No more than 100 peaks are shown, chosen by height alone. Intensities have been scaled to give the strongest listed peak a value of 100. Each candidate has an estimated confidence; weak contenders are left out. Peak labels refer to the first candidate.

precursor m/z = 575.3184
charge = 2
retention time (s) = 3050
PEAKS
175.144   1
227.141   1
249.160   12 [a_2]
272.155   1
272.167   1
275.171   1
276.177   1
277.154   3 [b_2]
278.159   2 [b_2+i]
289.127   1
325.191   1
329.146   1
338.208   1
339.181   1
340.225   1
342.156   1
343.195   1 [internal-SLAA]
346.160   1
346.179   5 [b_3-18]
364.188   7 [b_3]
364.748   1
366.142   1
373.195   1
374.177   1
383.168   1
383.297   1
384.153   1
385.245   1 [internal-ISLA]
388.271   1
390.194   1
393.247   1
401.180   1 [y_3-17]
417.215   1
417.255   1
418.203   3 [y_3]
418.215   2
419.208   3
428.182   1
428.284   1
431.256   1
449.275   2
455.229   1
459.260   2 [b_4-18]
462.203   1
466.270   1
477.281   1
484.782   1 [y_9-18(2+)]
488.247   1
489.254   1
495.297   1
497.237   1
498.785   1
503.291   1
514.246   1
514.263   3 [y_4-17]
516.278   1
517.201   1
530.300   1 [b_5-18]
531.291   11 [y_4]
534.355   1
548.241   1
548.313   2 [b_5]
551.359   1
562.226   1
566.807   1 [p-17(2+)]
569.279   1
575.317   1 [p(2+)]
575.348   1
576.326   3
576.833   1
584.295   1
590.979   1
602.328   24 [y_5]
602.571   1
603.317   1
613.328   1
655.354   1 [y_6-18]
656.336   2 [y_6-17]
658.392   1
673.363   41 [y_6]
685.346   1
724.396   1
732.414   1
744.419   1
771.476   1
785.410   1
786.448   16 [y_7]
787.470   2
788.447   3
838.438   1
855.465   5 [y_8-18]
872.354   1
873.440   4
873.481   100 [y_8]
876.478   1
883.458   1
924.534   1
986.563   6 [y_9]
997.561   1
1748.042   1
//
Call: YISLAALQDR
Probability: 99%
Other candidates: none close
Calculated mass: 1148.6190 Da
Bond coverage: 7 of 9
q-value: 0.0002

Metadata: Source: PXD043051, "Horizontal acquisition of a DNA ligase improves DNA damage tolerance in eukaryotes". Sample species: Adineta vaga. Sample details: material: whole animal soluble protein extract. Protease for the digest: trypsin. MS instrument: timsTOF Pro.